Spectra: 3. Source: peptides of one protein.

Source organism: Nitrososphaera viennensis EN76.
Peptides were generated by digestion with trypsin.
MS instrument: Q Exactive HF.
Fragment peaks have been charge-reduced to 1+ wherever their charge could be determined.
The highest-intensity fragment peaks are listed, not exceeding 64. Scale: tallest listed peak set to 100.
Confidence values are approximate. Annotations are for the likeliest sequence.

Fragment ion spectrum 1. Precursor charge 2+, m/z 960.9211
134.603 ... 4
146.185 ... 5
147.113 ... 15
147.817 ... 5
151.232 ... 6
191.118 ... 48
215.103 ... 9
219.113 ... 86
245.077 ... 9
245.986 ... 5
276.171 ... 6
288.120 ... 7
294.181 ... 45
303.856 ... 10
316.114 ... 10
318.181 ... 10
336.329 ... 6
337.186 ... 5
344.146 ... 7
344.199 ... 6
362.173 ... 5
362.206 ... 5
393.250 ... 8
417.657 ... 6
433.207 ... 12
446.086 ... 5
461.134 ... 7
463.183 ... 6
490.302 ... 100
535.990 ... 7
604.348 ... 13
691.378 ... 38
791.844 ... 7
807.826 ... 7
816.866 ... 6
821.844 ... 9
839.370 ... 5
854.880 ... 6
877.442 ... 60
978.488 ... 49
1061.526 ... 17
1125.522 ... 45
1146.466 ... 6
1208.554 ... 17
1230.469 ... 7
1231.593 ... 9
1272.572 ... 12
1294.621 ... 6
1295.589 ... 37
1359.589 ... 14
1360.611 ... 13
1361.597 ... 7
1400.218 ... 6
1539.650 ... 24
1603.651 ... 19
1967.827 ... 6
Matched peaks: 147.113 y1 | 294.181 y2 | 393.250 y3 | 490.302 y4 | 604.348 y5 | 691.378 y6 | 877.442 y8 | 978.488 y9 | 1125.522 y10 | 1272.572 y11 | 1359.589 y12 | 1603.651 y14 | 219.113 b2 | 318.181 b3 | 433.207 b4 | 1230.469 b11 | 276.171 y2-H2O | 1061.526 y10-CH4SO | 1295.589 y12-CH4SO | 191.118 a2 | 215.103 internal-VD | 245.077 internal-DE | 288.120 internal-TGE | 344.146 internal-VDE | 344.199 internal-PVF | 362.173 internal-FVD
Likeliest peptide: AFVDESM[+15.9949]M[+15.9949]TGESNPVFK - confident, 99%

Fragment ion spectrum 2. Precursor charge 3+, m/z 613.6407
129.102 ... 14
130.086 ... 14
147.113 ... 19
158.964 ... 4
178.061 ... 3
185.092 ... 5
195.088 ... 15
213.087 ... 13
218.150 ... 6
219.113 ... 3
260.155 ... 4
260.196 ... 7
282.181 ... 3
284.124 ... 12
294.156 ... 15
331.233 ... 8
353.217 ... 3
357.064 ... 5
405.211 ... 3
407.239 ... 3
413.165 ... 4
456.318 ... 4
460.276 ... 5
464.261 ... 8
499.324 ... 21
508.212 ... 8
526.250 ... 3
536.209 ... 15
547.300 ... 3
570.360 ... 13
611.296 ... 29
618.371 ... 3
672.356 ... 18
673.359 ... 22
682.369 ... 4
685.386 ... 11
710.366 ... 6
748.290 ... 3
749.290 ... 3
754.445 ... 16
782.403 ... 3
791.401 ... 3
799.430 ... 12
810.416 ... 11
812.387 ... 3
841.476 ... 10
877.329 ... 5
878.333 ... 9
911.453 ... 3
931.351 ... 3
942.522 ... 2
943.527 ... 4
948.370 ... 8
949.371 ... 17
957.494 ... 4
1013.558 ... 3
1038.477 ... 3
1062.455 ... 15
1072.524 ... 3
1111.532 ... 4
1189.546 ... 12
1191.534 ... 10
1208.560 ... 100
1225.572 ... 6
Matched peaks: 147.113 y1 | 218.150 y2 | 331.233 y3 | 499.324 y5 | 570.360 y6 | 685.386 y7 | 799.430 y8 | 957.494 y10 | 1072.524 y11 | 195.088 b2 | 294.156 b3 | 407.239 b4 | 464.261 b5 | 611.296 b6 | 710.366 b7 | 129.102 y1-H2O | 130.086 y1-NH3 | 782.403 y8-NH3 | 1111.532 y12-H2O | 547.300 b6-CH4SO | 682.369 a7 | 282.181 internal-PAL | 284.124 internal-DAP | 353.217 internal-APAL
Likeliest peptide: GHVIGM[+15.9949]VGDGTNDAPALAK - confident, 99%

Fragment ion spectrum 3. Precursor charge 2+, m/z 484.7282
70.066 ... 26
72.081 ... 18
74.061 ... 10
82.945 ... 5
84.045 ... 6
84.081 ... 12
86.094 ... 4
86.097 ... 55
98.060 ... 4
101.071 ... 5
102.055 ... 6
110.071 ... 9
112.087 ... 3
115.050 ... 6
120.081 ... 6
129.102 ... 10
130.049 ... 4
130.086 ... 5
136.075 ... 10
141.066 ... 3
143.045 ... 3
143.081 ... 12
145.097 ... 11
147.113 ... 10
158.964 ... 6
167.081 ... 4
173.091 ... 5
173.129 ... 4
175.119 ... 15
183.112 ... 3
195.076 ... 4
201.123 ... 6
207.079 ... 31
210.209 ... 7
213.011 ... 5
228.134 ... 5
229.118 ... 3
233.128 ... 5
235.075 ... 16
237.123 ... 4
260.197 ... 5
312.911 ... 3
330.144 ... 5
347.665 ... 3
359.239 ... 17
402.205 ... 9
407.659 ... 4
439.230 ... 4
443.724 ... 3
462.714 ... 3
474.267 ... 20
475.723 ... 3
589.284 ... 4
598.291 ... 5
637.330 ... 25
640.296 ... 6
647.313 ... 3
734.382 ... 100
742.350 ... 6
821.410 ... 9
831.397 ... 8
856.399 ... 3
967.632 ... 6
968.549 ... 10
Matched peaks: 175.119 y1 | 359.239 y3 | 474.267 y4 | 637.330 y5 | 734.382 y6 | 821.410 y7 | 235.075 b2 | 402.205 y7-H2O(2+) | 207.079 a2 | 475.723 precursor-H2O(2+) | 201.123 internal-DL-CO | 229.118 internal-DL | 70.066 immonium P | 86.097 immonium L/I | 112.087 immonium R-NH3 | 136.075 immonium Y
Likeliest peptide: M[+15.9949]SPYDLAR - confident, 99%

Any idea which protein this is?
Potassium-transporting ATPase ATP-binding subunit (kdpB, A0A060HPD2).

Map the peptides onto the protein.
MSPYDLAR (32-39), AFVDESMMTGESNPVFK (157-173), GHVIGMVGDGTNDAPALAK (548-566).

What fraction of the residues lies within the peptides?
Out of 718 residues, 44; that is 6%.